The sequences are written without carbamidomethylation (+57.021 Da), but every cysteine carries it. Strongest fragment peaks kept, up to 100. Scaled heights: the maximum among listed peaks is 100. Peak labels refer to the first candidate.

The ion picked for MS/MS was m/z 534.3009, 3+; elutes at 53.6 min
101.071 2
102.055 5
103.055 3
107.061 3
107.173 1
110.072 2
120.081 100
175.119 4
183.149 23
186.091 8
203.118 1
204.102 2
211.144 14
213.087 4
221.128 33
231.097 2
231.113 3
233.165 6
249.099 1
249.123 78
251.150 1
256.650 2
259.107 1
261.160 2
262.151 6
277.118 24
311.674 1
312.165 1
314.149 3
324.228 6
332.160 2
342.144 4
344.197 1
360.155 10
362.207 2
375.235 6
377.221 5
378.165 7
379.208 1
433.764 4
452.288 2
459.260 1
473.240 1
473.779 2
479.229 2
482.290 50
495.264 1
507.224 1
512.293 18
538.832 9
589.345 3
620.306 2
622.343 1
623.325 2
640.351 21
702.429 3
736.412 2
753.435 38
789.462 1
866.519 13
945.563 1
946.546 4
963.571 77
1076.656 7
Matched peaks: y(1) = 175.12, y(2) = 262.15, y(3) = 375.24, y(4) = 512.29, y(4)++ = 256.65, y(5) = 640.35, y(6) = 753.44, y(6)++ = 377.22, y(7) = 866.52, y(7)++ = 433.76, y(8) = 963.57, y(8)++ = 482.29, y(9) = 1076.66, y(9)++ = 538.83, b(2) = 277.12, b(3) = 378.17, y(4)-NH3 = 495.26, y(5)-H2O = 622.34, y(5)-NH3 = 623.33, y(5)-H2O++ = 311.67, y(5)-NH3++ = 312.17, y(6)-NH3 = 736.41, y(8)-H2O = 945.56, y(8)-NH3 = 946.55, y(8)-NH3++ = 473.78, b(2)-H2O = 259.11, b(3)-H2O = 360.16, b(4)-H2O = 507.22, b(5)-H2O = 620.31, a(2) = 249.12, int(LP-CO) = 183.15, int(LP) = 211.14, int(ET-H2O) = 213.09, int(ET) = 231.10, int(FL-CO) = 233.17, int(HI) = 251.15, int(FL) = 261.16, int(LPI) = 324.23, int(TFL-H2O) = 344.20, int(TFL) = 362.21, int(LQH) = 379.21, int(PILQ) = 452.29, int(TFLP) = 459.26, int(PILQH) = 589.35, int(PILQHI) = 702.43, imm Q = 101.07, imm E = 102.06, imm H = 110.07, imm F = 120.08
Interpretation: FETFLPILQHISR (99%)
Theoretical neutral mass: 1599.8773 Da
Share of listed intensity explained: 89%
Bond coverage: 11 of 12
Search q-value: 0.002
Source protein: Myosin light chain 4 (MYL4, P12829)
Precursor neutral mass: 1599.881 Da
Termini: one end was not made by the enzyme
Residues whose order the peaks leave open: F1-E2

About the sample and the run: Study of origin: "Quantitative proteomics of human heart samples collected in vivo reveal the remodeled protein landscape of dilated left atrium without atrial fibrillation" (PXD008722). Source organism: Homo sapiens. Recorded for this sample: material: right atrium biopsy; clinical group: mitral valve regurgitation; fraction: 6. The proteins had been digested by trypsin. Fragmentation by HCD; spectra measured on Q Exactive.